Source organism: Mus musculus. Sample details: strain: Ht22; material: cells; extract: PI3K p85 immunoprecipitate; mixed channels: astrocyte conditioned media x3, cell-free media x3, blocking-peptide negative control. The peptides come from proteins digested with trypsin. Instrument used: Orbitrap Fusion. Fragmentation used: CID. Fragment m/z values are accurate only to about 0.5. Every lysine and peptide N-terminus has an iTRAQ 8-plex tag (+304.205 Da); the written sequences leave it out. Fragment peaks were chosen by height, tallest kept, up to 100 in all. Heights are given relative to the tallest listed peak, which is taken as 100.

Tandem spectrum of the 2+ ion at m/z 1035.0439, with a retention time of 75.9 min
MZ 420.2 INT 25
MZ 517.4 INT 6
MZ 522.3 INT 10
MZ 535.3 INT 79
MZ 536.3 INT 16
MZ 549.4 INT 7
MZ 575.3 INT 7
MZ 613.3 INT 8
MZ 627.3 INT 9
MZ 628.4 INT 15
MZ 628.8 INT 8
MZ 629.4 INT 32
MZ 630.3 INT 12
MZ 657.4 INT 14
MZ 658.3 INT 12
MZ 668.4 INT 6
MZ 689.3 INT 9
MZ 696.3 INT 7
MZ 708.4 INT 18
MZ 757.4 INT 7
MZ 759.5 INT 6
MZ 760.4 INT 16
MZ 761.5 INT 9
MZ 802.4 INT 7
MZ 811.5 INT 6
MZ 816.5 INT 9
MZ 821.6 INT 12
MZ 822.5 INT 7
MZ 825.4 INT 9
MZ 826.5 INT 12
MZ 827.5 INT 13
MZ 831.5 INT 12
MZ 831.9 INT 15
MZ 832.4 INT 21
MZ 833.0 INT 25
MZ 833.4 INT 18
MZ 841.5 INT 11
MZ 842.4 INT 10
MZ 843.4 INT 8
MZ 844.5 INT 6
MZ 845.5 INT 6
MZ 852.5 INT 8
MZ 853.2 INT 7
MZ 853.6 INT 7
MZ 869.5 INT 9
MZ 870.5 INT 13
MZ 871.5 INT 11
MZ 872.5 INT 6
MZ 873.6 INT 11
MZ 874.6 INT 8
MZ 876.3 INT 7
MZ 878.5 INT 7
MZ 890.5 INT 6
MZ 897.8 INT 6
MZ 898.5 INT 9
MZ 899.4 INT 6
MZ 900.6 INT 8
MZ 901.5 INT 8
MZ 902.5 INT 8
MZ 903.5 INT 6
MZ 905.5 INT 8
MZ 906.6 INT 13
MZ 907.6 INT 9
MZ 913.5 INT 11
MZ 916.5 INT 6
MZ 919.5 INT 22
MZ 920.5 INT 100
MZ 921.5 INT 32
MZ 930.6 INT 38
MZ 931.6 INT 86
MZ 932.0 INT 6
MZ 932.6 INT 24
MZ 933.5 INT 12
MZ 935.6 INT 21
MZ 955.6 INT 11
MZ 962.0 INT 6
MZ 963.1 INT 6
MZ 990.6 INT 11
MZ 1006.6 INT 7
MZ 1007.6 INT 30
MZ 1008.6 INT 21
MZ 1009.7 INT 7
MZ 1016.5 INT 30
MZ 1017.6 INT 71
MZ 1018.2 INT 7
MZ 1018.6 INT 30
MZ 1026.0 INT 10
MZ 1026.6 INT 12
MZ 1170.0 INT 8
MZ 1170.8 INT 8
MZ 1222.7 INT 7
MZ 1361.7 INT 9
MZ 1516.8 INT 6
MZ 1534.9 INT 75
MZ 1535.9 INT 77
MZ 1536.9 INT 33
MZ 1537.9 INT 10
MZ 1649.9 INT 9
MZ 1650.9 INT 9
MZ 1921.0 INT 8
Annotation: 522.3 is y2+; 708.4 is y4+; 821.6 is y5+; 920.5 is y6+; 1222.7 is y9+; 1534.9 is y12+; 1649.9 is y13+; 825.4 is y13++; 420.2 is b1+; 535.3 is b2+; 1361.7 is b10+; 902.5 is y6-H2O+; 1516.8 is y12-H2O+; 517.4 is b2-H2O+; 916.5 is b6-H2O+; 1017.6 is b7-H2O+ or y7-NH3+; 1026.0 is parent-H2O++; 536.3 is b2+ 13C; 822.5 is y5+ 13C; 921.5 is y6+ 13C; 1535.9 is y12+ 13C; 1650.9 is y13+ 13C
Proposed peptides:
1) DDPSQSTNVLGEAK 0.98
Chemical formula: C73[13C]14H145N23[15N]2O32
Mass error: -8.0 ppm
Intensity explained: 37%
Cleavages seen: 7 of 13
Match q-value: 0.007
Protein: Immunoglobulin G-binding protein A (spa, P38507)
Species: Staphylococcus aureus
Order taken from the database: P3-Q5, S6-N8, G11-E12, A13-K14